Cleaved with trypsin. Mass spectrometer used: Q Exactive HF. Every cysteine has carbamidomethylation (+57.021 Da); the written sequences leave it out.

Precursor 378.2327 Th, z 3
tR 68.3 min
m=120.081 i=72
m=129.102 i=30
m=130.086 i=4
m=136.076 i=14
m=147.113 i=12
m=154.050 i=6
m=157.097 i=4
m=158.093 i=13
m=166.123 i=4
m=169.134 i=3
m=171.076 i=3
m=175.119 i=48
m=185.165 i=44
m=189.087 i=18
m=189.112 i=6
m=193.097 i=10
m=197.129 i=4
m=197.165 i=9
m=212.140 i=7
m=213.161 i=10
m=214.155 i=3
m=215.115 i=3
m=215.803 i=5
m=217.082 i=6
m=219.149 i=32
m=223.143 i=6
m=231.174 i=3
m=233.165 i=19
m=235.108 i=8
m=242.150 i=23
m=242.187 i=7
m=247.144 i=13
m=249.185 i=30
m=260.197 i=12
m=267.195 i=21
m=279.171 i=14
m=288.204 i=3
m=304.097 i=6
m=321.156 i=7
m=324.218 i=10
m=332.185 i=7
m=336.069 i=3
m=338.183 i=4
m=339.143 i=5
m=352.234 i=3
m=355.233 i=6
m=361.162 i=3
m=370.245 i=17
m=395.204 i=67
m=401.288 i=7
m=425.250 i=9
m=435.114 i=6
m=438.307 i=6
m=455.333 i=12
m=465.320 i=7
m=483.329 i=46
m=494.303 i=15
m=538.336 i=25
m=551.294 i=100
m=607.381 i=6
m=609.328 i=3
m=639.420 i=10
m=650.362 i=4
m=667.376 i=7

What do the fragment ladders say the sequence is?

The precursor sits at m/z 378.2327 with charge 3+, so the neutral mass is 1131.676 Da.

y-ion ladder, read starting at the C-terminus, from H2O plus a proton (19.018):
y1 175.119: +156.101 = R
y2 338.183: +163.064 = Y
y3 395.204: +57.021 = G
y? 551.294: +156.090 = maybe R, or G + V; order not shown
y? 650.362: +99.068 = V
From the last y ion to the whole peptide (MH+): 482.32 = residues left unassigned

b ions in order from the N-terminus, measured from a proton (1.007):
b2 242.187: +241.180 = maybe K + L/I; order not shown
b3 370.245: +128.058 = Q
b4 483.329: +113.084 = L/I
b? 639.420: +156.091 = maybe R, or G + V; order not shown

Between the cleavages of b 639.420 and y 551.294, by the precursor mass: 57.02 = G
Between the cleavages of b 639.420 and y 395.204, by the precursor mass: 99.07 = V

Partial sequence: <241.180>QLVGVGYR. I and L are not distinguished.

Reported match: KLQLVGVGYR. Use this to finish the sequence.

- KL: calculated 241.179, observed 241.180
Its calculated mass is 1131.676 Da, and the precursor gives 1131.676.

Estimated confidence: near certain, 99%
Identified fragments:
y1 +R	175.12
y2 +Y	338.18
y3 +G	395.20
y5 +GV	551.29
y6 +V	650.36
b2 +KL	242.19
b3 +Q	370.25
b4 +L	483.33
b6 +VG	639.42
y1-17	158.09
y2-17	321.16
b3-18	352.23
b4-18	465.32
b4-18^2+	233.17
a4	455.33
internal-LQL	355.23
Y immonium	136.08